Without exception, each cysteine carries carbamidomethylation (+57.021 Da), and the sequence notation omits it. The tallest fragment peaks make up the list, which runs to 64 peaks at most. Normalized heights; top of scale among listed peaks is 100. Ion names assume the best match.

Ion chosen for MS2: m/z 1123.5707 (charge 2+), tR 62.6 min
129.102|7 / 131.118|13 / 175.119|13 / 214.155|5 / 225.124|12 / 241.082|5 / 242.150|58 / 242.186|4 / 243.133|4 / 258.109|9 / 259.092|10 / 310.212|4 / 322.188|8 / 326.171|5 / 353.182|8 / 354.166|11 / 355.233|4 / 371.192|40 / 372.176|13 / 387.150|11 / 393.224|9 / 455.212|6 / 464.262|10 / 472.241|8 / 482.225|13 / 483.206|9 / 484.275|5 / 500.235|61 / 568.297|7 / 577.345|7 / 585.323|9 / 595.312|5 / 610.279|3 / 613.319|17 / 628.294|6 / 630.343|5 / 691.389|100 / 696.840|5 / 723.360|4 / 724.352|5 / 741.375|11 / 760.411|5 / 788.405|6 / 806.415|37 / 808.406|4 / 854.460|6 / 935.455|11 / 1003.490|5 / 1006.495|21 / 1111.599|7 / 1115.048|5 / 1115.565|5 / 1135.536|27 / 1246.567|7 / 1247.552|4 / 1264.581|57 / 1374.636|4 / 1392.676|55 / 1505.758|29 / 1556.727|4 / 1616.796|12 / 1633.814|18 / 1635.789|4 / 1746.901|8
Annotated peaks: 175.119 (y1) | 214.155 (a2) | 225.124 (b2-17) | 241.082 (int. EE-18) | 242.150 (b2) | 242.186 (int. LK) | 243.133 (int. EI) | 258.109 (int. QE) | 259.092 (int. EE) | 322.188 (y2) | 353.182 (b3-18) | 354.166 (b3-17) | 355.233 (int. IQL) | 371.192 (b3) | 372.176 (int. EEI) | 387.150 (int. QEE) | 393.224 (y3) | 464.262 (y4) | 472.241 (a4) | 482.225 (b4-18) | 483.206 (b4-17) | 484.275 (int. EIQL) | 500.235 (b4) | 577.345 (y5) | 585.323 (a5) | 595.312 (b5-18) | 613.319 (b5) | 691.389 (y6) | 696.840 (y12^2) | 723.360 (b6-18) | 724.352 (b6-17) | 741.375 (b6) | 806.415 (y7) | 808.406 (y14-18^2) | 854.460 (b7) | 935.455 (y8) | 1006.495 (y9) | 1111.599 (b9) | 1115.048 (prec-17^2) | 1135.536 (y10) | 1246.567 (y11-18) | 1247.552 (y11-17) | 1264.581 (y11) | 1392.676 (y12) | 1505.758 (y13) | 1616.796 (y14-17) | 1633.814 (y14) | 1746.901 (y15)
Top candidate: LQEEIQLKEEAEN(deam)NLAAFR, 98%
Modified residues: deamidation on N13
Chemical formula: C97H156N26O35
Calculated monoisotopic mass: 2245.1226 Da
Backbone bonds with an ion: 17 of 18
Protein: Desmin (DES, P17661)
Residues: 194-212
Species: Homo sapiens

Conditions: Taxonomy: Homo sapiens. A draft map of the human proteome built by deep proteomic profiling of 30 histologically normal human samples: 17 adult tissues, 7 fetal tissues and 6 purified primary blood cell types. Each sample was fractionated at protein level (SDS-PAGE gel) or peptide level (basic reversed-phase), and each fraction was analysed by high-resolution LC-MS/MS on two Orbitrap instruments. Experimental condition: clinical group: histologically normal; time: adult; material: urinary bladder; extract: basic reversed-phase peptide fractionation; method: basic reversed-phase fractionation, LTQ Orbitrap Elite; fraction: 02. The peptides come from proteins digested with trypsin. Precursors were fragmented using HCD.